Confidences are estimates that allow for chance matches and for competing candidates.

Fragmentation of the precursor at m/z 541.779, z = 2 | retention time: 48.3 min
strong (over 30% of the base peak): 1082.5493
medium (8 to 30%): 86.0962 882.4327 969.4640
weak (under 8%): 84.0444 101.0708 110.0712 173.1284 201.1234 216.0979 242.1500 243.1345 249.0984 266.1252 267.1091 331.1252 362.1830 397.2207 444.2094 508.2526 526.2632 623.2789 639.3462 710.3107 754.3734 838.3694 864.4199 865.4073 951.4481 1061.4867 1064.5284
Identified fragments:
397.22 y(3) +HQL
526.26 y(4) +E
639.35 y(5) +L
754.37 y(6) +D
882.43 y(7) +Q
969.46 y(8) +S
201.12 b(2) +LS
444.21 b(4) +QD
951.45 b(8)
242.15 y(2)-H2O
243.13 y(2)-NH3
508.25 y(4)-H2O
864.42 y(7)-H2O
865.41 y(7)-NH3
173.13 a(2)
1082.55 parent
331.13 SQD internal
84.04 immonium E-H2O
86.10 immonium L/I
101.07 immonium Q
110.07 immonium H
Top candidate: LSQDLEHQL
ID confidence: 0.99
Other candidates: nothing close
Modified residues: none | Monoisotopic mass: 1081.5404 Da | Share of listed intensity explained: 90% | Cleavages seen: 7 of 8 | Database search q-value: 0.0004 | Protein's organism: Homo sapiens | Observed mass: 1081.543 Da

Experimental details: organism=Homo sapiens. The sample: run type: fraction series; strain: SK-N-MC expressing HLA-A*02:01; material: cells; health: Ewing sarcoma; treatment: untreated; extract: HLA class I peptides (bb7.2 immunoprecipitation); fraction: 6. These peptides were analyzed without prior protease digestion. MS instrument: Orbitrap Fusion.